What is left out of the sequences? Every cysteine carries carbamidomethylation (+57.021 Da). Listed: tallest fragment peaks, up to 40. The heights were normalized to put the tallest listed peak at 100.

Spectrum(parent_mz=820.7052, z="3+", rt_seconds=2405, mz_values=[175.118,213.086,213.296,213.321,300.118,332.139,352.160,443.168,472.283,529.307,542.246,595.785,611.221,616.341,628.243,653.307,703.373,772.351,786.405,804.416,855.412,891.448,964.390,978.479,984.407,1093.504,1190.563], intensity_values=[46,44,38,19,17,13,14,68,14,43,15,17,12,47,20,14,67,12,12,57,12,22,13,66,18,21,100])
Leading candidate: NAPGCQPISEDTPDSSTSSGPTVR
Certainty: 0.90
Alternatives: -
Precursor mass error: +2.7 ppm | Bonds covered: 11 of 23 | Source protein: Tyrosine-protein kinase (DPMN_113413, A0A9D4QRJ1) | Taxon: Dreissena polymorpha
Fragment annotation:
y1	175.118
PD internal	213.086
PDS internal	300.118
PGCQ internal	443.168
y4	472.283
y5	529.307
PISED internal	542.246
y12++	595.785
b6-NH3	611.221
y6	616.341
b6	628.243
PGCQPI internal	653.307
y7	703.373
y8-H2O	786.405
y8	804.416
y9	891.448
y10	978.479
y11	1093.504
y12	1190.563

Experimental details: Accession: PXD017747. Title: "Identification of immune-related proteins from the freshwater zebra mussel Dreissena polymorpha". Sample organism: Dreissena polymorpha. The digesting enzyme was trypsin. The experiment used Q Exactive HF as its mass spectrometer.